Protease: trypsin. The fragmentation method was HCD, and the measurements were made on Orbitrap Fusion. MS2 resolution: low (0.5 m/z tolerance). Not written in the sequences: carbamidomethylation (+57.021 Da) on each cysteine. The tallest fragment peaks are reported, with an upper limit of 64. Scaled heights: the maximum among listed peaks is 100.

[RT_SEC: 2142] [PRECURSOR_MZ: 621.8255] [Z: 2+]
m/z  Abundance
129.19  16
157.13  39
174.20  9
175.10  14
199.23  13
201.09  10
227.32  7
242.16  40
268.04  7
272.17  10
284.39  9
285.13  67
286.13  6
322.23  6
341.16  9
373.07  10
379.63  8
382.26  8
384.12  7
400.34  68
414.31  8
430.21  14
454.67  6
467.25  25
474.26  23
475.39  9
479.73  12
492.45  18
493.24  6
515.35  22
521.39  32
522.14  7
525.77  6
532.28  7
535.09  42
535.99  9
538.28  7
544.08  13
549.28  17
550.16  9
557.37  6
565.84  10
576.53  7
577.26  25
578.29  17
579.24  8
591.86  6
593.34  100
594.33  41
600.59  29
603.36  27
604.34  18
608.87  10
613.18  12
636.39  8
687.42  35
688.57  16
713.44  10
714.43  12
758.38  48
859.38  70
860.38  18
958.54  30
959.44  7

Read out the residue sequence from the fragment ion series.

The precursor sits at m/z 621.8255 with charge 2+, so the neutral mass is 1241.636 Da.

Start at 19.018 (water plus a proton) and follow the y series from the C-terminus:
y1 175.10: +156.08 = R
y3 400.34: +225.24 = tentatively K/Q + P, order unknown
y4 515.35: +115.01 = D
y6 687.42: +172.07 = tentatively A + T, or D + G, order unknown
y7 758.38: +70.96 = A
y8 859.38: +101.00 = T
y9 958.54: +99.16 = V
Going from the last y ion to the whole peptide (MH+): 284.10 = tentatively F + H, or H + M(+15.99), or K/Q + R, order unknown

In the b series, reading runs from the N-terminus and begins at a proton (1.007):
b? 157.13: +156.12 = tentatively R, or G + V, order unknown
b? 285.13: +128.00 = K/Q
b? 384.12: +98.99 = V

That gives {156.12}(K/Q)VTA{172.07}D{225.24}R; these steps do not settle the rest.

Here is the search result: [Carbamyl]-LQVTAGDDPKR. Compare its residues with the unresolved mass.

- [Carbamyl]-L: calculated 156.090, observed 156.12
- GD: calculated 172.048, observed 172.07
- PK: calculated 225.148, observed 225.24
Whole peptide: calculated 1241.636 Da, measured 1241.636.

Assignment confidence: fairly high
Annotated peaks: 859.38 (y(8)), 400.34 (y(3)), 285.13 (b(2)), 758.38 (y(7)), 535.09 (b(10)++ or y(10)-H2O++), 157.13 (b(1)), 687.42 (y(6)), 958.54 (y(9)), 467.25 (b(4)-H2O), 515.35 (y(4)), 860.38 (y(8) M+1), 129.19 (a(1)), 688.57 (y(6) M+1), 430.21 (y(8)++), 175.10 (y(1)), 544.08 (y(10)++), 479.73 (y(9)++), 379.63 (y(7)++), 382.26 (y(3)-H2O), 959.44 (y(9) M+1), 268.04 (b(2)-NH3), 384.12 (b(3)), 538.28 (b(5)-H2O)